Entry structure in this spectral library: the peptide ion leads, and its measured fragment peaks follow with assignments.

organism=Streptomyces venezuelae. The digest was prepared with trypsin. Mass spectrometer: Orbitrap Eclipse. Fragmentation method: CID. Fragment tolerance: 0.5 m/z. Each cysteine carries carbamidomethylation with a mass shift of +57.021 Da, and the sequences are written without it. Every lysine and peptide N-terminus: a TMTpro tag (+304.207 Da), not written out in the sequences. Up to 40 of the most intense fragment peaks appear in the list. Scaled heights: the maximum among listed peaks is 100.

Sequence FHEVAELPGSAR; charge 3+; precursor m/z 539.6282
509.31: 100.00% b6++
487.31: 83.54% y5
565.88: 72.46% b7++
409.24: 54.49% b4++
359.73: 46.39% b3++
444.81: 39.65% b5++
800.50: 31.35% y8
729.48: 21.50% y7
600.39: 15.60% y6
899.58: 10.82% y9
533.71: 9.38% precursor-H2O+++
395.34: 9.10%
295.20: 8.98% b2++
551.82: 8.54%
589.41: 5.63% b2
495.52: 5.07%
488.32: 4.93% y5 M+1
718.47: 4.40% b3
801.47: 3.83% y8 M+1
244.20: 3.67% y5++
390.27: 3.42% y4
345.62: 3.15%
452.29: 2.87% b1
614.41: 2.85% b8++
817.59: 2.29% b4
1130.73: 2.08% b7
730.56: 2.02% y7 M+1
1028.70: 1.74% y10
281.16: 1.70%
900.52: 1.62% y9 M+1
601.28: 1.48% y6 M+1
728.41: 1.35%
314.17: 1.34%
1017.65: 1.24% b6
450.29: 1.24%
524.74: 1.12%
201.07: 1.03%
P(correct): 99%

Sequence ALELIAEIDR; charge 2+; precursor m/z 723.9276
1286.85: 100.00%
1285.85: 96.24%
1272.82: 74.22% b9
784.29: 39.87%
748.71: 31.08%
1071.62: 30.05% y9
618.47: 30.00% b3
1291.85: 25.05%
1044.70: 23.36% b7
844.60: 21.94% b5
640.06: 19.60%
376.29: 19.38% b1
829.58: 19.25% y7
1292.77: 17.91%
915.66: 17.20% b6
714.94: 16.53% precursor-H2O++
711.94: 16.25%
1214.77: 15.76%
731.46: 14.75% b4
403.15: 14.09% y3
785.25: 14.01%
422.69: 13.51%
640.92: 12.74%
489.38: 12.59% b2
958.58: 12.56% y8
702.93: 11.40%
1290.82: 11.22%
1287.93: 10.38%
1157.76: 10.34% b8
1142.64: 10.28%
458.24: 8.91%
603.32: 7.97% y5
971.83: 7.92%
657.33: 7.62%
703.65: 7.53% a4
765.68: 7.20%
688.96: 7.18%
716.58: 7.15% y6
795.66: 7.11%
709.36: 7.04%
P(correct): 99%

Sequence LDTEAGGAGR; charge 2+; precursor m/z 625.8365
718.44: 100.00% y8
1095.63: 88.82%
533.36: 87.74% b2
1090.63: 57.76%
1094.65: 52.39%
488.39: 51.61% y6
763.42: 43.29% b4
1089.62: 38.57%
616.88: 36.60% precursor-H2O++
590.87: 35.01%
1096.65: 34.81%
833.43: 25.42% y9
418.28: 24.37% b1
1091.60: 22.08%
1019.68: 17.32% b8
834.57: 15.94%
1076.64: 12.16% b9
603.94: 10.59%
948.51: 9.70% b7
1021.53: 7.07%
891.52: 6.30% b6
719.38: 5.54% y8 M+1
390.31: 5.15% a1
1123.65: 5.11%
1078.59: 4.49%
446.37: 4.46%
1124.78: 4.35%
634.26: 4.26%
1073.58: 4.07%
599.30: 4.04% y7-H2O
946.59: 3.99%
1077.67: 3.80% b9 M+1
474.95: 3.65%
1018.72: 3.58%
465.80: 3.50%
604.91: 3.48%
745.48: 3.43% b4-H2O
1118.56: 3.39%
1072.64: 3.36%
1122.66: 3.31%
P(correct): 99%